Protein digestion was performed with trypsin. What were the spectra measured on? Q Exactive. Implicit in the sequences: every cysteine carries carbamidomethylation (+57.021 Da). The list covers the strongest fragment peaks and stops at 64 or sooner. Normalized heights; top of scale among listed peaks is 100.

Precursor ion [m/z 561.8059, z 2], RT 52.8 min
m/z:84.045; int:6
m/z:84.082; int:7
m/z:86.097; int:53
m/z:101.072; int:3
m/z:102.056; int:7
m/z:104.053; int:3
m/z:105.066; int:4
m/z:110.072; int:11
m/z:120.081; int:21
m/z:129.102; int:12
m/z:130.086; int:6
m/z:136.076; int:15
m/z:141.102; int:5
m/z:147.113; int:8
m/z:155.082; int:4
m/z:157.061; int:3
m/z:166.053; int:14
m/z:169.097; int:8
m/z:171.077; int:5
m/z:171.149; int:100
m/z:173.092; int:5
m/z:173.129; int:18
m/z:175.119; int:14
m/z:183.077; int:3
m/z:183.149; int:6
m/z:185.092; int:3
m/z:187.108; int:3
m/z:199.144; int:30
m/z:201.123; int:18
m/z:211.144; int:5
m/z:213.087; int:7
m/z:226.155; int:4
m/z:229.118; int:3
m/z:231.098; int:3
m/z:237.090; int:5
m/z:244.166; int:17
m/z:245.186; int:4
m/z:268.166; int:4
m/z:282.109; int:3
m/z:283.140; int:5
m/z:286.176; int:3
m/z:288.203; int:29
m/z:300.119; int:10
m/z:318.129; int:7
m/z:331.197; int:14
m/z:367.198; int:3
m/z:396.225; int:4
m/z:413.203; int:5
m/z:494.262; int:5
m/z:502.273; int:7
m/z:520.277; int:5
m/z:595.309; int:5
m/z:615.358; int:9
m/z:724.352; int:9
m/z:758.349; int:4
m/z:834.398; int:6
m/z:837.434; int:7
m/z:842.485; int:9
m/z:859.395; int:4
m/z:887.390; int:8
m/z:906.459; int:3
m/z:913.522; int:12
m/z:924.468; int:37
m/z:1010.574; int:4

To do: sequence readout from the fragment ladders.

Precursor m/z 561.8059 at 2+ works out to 1121.597 Da neutral mass.

The y series is read from the C-terminus and starts from water plus a proton (19.018):
y1 147.113: +128.095 = K
y2 244.166: +97.053 = P
y3 331.197: +87.031 = S
y4 494.262: +163.065 = Y
y5 595.309: +101.047 = T
y6 724.352: +129.043 = E
y7 837.434: +113.082 = L/I
y8 924.468: +87.034 = S
Last y ion to whole peptide (MH+): 198.14 = a mass that would fit V + V

b series, N-terminal end first, starting from the mass of a proton (1.007):
b2 199.144: +198.137 = a mass that would fit V + V
b3 286.176: +87.032 = S

The steps fix <198.137>SLETYSPK, where a mass stands for residues that they leave open. I and L are not distinguished.

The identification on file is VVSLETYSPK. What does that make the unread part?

198.137: VV, 198.137 by calculation
The whole peptide comes to 1121.597 Da, against 1121.597 measured.

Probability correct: 99%
Interpreted peaks: {"171.149": "a2", "86.097": "Imm-L/I", "924.468": "y8", "199.144": "b2", "201.123": "int(SL)", "173.129": "int(SL-CO)", "244.166": "y2", "136.076": "Imm-Y", "331.197": "y3", "129.102": "y1-H2O", "724.352": "y6", "147.113": "y1", "169.097": "int(VS-H2O)", "102.056": "Imm-E", "84.082": "Imm-K-NH3", "213.087": "int(ET-H2O)", "837.434": "y7", "84.045": "Imm-E-H2O", "130.086": "y1-NH3", "494.262": "y4", "595.309": "y5", "268.166": "b3-H2O", "226.155": "y2-H2O", "231.098": "int(ET)", "286.176": "b3", "187.108": "int(VS)", "906.459": "y8-H2O", "185.092": "int(SP)"}